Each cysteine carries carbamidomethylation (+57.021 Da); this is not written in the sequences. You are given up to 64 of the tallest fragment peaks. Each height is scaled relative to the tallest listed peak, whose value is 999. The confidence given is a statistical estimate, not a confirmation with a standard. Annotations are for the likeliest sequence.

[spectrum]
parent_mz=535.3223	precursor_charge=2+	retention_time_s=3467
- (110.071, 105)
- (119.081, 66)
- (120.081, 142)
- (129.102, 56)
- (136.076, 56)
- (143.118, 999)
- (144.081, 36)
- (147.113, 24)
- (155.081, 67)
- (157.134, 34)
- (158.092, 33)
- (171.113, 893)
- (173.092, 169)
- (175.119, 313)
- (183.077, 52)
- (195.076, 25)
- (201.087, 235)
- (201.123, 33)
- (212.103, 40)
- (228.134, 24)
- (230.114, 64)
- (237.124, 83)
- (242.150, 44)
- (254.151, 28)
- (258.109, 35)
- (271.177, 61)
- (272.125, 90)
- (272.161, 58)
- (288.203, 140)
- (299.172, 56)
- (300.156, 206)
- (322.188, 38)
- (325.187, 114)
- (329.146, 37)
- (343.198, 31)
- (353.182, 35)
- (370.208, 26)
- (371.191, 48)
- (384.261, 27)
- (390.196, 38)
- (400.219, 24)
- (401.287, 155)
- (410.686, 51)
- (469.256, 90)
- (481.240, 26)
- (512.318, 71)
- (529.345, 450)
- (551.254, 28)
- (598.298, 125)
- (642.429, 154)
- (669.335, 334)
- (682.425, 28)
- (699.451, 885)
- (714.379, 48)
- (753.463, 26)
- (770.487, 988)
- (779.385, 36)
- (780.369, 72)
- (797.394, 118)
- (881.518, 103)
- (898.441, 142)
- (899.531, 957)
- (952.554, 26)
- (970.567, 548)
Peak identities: 175.119 is y1 +R; 288.203 is y2 +L; 401.287 is y3 +L; 529.345 is y4 +Q; 642.429 is y5 +I; 699.451 is y6 +G; 770.487 is y7 +A; 899.531 is y8 +E; 970.567 is y9 +A; 171.113 is b2 +VA; 300.156 is b3 +E; 371.191 is b4 +A; 158.092 is y1-NH3; 271.177 is y2-NH3; 384.261 is y3-NH3; 512.318 is y4-NH3; 682.425 is y6-NH3; 753.463 is y7-NH3; 881.518 is y8-H2O; 952.554 is y9-H2O; 353.182 is b4-H2O; 143.118 is a2; 272.161 is a3; 343.198 is a4; 173.092 is internal AE-CO; 183.077 is internal AE-H2O; 201.087 is internal AE; 242.150 is internal IQ; 258.109 is internal EAG; 272.125 is internal AEA; 299.172 is internal GIQ; 329.146 is internal AEAG; 370.208 is internal AGIQ
First choice: VAEAGIQLLR
Probability correct: 0.99
Alternatives: none
Molecular formula: C47H84N14O14; Mass error: +0.8 ppm; Explained intensity: 79%; Bond coverage: 9 of 9; Neutral mass: 1068.630 Da

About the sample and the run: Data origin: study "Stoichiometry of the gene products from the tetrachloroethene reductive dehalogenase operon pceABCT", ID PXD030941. Sample species: Dehalobacter restrictus. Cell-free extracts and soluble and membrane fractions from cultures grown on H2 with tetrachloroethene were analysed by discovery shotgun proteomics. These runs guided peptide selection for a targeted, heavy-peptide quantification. Protein cleavage by trypsin. Acquisition: HCD on Orbitrap Exploris 480.